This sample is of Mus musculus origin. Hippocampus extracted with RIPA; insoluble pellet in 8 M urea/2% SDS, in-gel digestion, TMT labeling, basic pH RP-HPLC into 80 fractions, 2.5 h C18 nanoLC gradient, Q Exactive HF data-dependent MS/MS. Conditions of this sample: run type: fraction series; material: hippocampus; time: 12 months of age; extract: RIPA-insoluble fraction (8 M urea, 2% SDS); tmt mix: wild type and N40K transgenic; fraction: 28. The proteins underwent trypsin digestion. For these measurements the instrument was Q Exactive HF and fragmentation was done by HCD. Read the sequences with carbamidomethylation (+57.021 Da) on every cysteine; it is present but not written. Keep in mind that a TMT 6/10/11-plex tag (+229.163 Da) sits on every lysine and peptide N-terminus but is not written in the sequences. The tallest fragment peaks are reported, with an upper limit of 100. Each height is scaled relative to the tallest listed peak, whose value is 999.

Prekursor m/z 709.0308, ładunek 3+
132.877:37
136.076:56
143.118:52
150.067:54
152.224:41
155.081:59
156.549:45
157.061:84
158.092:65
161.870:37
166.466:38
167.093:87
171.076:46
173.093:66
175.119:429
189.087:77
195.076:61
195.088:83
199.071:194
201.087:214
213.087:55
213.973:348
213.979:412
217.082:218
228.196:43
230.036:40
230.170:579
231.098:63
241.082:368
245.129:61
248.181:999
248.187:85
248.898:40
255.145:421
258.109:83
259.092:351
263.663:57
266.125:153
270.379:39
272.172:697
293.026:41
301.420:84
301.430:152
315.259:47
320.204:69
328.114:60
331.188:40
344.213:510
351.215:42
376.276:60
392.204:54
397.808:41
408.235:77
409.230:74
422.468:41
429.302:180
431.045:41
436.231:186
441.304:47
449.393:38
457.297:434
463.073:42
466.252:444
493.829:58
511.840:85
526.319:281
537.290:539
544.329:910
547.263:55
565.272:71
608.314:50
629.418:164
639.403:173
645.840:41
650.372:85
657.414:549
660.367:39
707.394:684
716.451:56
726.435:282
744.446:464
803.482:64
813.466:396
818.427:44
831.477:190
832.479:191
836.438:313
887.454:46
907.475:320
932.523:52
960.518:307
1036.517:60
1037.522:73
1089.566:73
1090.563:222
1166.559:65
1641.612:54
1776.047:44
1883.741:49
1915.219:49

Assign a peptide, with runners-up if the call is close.
* NISLSSEEEAEGLAGHPR [secure, 99%]

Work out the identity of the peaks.
158.092 y1-NH3, 167.093 int(GH-CO), 173.093 int(EA-CO), 175.119 y1, 189.087 int(SE-CO), 195.088 int(GH), 199.071 int(SE-H2O), 201.087 int(EA), 217.082 int(SE), 230.170 whole tag, 231.098 int(EE-CO), 241.082 int(EE-H2O), 255.145 y2-NH3, 258.109 int(AEG), 259.092 int(EE), 266.125 int(AGH), 272.172 y2, 344.213 b1, 392.204 y3-NH3, 409.230 y3, 429.302 a2, 457.297 b2, 466.252 y4, 526.319 b3-H2O, 537.290 y5, 544.329 b3, 629.418 a4, 639.403 b4-H2O, 650.372 y6, 657.414 b4, 707.394 y7, 716.451 a5, 726.435 b5-H2O, 744.446 b5, 803.482 a6, 813.466 b6-H2O, 818.427 y8-H2O, 831.477 b6, 832.479 b6+i, 836.438 y8, 907.475 y9, 932.523 a7, 960.518 b7, 1036.517 y10, 1037.522 y10+i, 1089.566 b8

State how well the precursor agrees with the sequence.
The calculated m/z equals 709.0289; accordingly, the error equals +2.6 ppm.